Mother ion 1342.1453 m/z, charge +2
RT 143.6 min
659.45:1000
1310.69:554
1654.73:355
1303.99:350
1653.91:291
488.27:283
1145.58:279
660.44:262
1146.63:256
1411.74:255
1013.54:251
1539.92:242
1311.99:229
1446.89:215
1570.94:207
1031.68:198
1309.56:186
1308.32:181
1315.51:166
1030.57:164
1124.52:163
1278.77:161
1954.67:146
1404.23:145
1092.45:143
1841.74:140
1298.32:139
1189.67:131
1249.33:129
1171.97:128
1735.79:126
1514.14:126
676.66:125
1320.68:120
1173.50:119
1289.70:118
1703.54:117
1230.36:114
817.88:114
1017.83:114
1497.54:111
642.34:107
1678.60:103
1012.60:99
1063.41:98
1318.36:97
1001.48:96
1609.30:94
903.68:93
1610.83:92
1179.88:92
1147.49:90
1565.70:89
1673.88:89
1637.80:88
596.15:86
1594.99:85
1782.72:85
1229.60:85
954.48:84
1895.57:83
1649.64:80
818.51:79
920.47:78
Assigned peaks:
659.45  b4
1654.73  b12 iso1
1653.91  b12
488.27  y4
1145.58  y9 or b8
660.44  b4 iso1
1030.57  y8
642.34  b4-NH3
1649.64  y13-NH3
Peptide candidates: {"[TMT6plex]-SNLDPFNQYTEDQIWDALER": "90%"}
Modifications: a TMT 6/10/11-plex tag on the N-terminus
Calculated monoisotopic mass: 2682.2765 Da
Mass error: -0.2 ppm
Explained intensity: 26%
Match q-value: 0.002
Neutral mass: 2682.276 Da

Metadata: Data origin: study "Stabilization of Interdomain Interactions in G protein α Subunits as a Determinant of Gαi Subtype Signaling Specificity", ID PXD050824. The sample was taken from Homo sapiens. For digestion, trypsin was used. Mass spectrometer: Orbitrap Fusion. Fragmentation method: CID. Low-resolution MS/MS; allow 0.5 m/z on fragment masses.